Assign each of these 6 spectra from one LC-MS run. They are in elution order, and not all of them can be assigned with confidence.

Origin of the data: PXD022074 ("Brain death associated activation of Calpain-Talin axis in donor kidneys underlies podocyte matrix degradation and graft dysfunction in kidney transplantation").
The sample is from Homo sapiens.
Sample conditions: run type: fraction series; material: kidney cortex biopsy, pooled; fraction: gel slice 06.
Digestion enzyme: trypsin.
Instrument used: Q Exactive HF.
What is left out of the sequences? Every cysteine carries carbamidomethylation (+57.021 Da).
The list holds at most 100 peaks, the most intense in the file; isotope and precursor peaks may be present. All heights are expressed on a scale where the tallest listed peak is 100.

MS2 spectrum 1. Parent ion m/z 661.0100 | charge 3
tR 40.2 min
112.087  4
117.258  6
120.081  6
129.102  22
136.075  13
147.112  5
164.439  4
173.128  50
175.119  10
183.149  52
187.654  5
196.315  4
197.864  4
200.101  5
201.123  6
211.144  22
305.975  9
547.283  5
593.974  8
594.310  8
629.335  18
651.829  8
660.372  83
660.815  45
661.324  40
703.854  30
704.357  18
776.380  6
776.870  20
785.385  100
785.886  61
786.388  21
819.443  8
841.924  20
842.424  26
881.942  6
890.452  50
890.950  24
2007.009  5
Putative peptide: SLPIYSPEKVEEYRNR with an M+1 precursor (confidence 0.90)
Elemental formula: C88H138N24O28 | Cleavages seen: 5 of 15 | Protein match: Unconventional myosin-Ib (MYO1B, O43795) | Species: Homo sapiens | Precursor neutral mass: 1980.008 Da (M+1 peak) | Order not fixed by the main ion series: S1-L2, S6-N15
Peak labels:
R-NH3 immonium 112.087
Y immonium 136.075
a2 173.128
y1 175.119
int. LP-CO 183.149
b2 201.123
int. LP 211.144
y14^3 593.974
y14^3 isotope 594.310
y10-NH3^2 651.829
y11^2 703.854
y11^2 isotope 704.357
y12-H2O^2 776.380
y12-NH3^2 776.870
y12^2 785.385
y12^2 isotope 785.886
y12^2 2nd isotope 786.388
y13^2 841.924
y13^2 isotope 842.424
y14-NH3^2 881.942
y14^2 890.452
y14^2 isotope 890.950

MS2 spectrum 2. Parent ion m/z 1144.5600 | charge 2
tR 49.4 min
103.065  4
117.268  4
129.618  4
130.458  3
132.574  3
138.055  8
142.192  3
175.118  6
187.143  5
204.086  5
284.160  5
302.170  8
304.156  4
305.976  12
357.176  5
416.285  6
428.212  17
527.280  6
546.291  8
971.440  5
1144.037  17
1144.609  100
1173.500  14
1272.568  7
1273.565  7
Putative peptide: TVTINTEQKVSDFYDIEER with an M+1 precursor (confidence 0.85)
Elemental formula: C99H155N25O37 | Cleavages seen: 7 of 18 | Protein match: Myosin light chain kinase, smooth muscle (MYLK, Q15746) | Species: Homo sapiens | Precursor neutral mass: 2287.105 Da (M+1 peak) | Order not fixed by the main ion series: T1-T3, I4-K9, S11-D12, F13-D15, I16-E17
Peak labels:
y1 175.118
b3-H2O 284.160
b3 302.170
y2 304.156
y4 546.291
y7 971.440
y9 1173.500
y10 1272.568
y10 isotope 1273.565

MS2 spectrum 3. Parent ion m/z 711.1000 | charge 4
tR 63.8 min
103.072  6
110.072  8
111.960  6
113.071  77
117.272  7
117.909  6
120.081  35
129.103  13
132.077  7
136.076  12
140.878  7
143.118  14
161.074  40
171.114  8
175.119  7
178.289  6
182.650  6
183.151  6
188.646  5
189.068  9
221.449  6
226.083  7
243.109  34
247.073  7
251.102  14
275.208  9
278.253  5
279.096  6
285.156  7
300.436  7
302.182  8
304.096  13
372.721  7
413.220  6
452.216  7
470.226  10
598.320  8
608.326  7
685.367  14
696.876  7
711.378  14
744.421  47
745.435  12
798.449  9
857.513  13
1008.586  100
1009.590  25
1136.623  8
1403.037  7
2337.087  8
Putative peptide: GMDYLFSQHDLSFLDDVIPEKDKK with an M+1 precursor (confidence 0.55)
Precursor neutral mass: 2840.371 Da (M+1 peak)
Peak labels:
H immonium 110.072
F immonium 120.081
y1-H2O 129.103
Y immonium 136.076
a2 161.074
b2 189.068
y2 275.208
b3 304.096
y6^2 372.721
int. PEKD 470.226
int. PEKDK 598.320
y6 744.421
y7 857.513

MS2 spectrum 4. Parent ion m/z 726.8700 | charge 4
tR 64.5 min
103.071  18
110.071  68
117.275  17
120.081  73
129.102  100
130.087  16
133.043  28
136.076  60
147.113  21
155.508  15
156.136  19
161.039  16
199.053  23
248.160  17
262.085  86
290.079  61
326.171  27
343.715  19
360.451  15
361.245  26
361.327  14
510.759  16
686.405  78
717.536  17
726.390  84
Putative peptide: CEFDPLHTLLLKDYQSQEPLDLTK with an M+1 precursor (confidence 0.55)
Precursor neutral mass: 2903.451 Da (M+1 peak)
Peak labels:
H immonium 110.071
F immonium 120.081
y1-H2O 129.102
y1-NH3 130.087
a1 133.043
Y immonium 136.076
y1 147.113
y2 248.160
a2 262.085
b2 290.079
int. DPL 326.171
y3 361.245
y6 686.405

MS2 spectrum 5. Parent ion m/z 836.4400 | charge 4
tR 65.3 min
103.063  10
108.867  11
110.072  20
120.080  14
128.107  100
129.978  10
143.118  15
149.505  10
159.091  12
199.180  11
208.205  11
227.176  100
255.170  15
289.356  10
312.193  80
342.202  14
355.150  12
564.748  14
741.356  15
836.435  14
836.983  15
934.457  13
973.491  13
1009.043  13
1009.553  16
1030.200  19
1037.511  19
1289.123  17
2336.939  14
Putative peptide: ILESASSNSHLADYVLYKNKVEDSGIFTIK with an M+1 precursor (confidence 0.55)
Precursor neutral mass: 3341.731 Da (M+1 peak)
Peak labels:
H immonium 110.072
F immonium 120.080
a2 199.180
b2 227.176
y17^2 1009.043
y17^2 isotope 1009.553
b23^2 1289.123

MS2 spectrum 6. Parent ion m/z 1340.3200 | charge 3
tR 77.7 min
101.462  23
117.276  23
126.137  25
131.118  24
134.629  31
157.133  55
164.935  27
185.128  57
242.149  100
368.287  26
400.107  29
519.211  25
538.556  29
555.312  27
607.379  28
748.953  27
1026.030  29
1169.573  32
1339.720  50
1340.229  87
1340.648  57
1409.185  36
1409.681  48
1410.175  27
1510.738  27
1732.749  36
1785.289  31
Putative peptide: AILQENGCLSDSDMFSQAGLRSEAANGNLDFVLSFLK with an M+1 precursor (confidence 0.40) or AILQEN(deam)GCLSDSDMFSQAGLRSEAANGNLDFVLSFLK (confidence 0.20)
Precursor neutral mass: 4017.938 Da (M+1 peak)
Peak labels (best match):
a2 157.133
b2 185.128
int. AGL 242.149
b5 555.312
y5 607.379
y26^2 1409.185
y26^2 isotope 1409.681
y26^2 2nd isotope 1410.175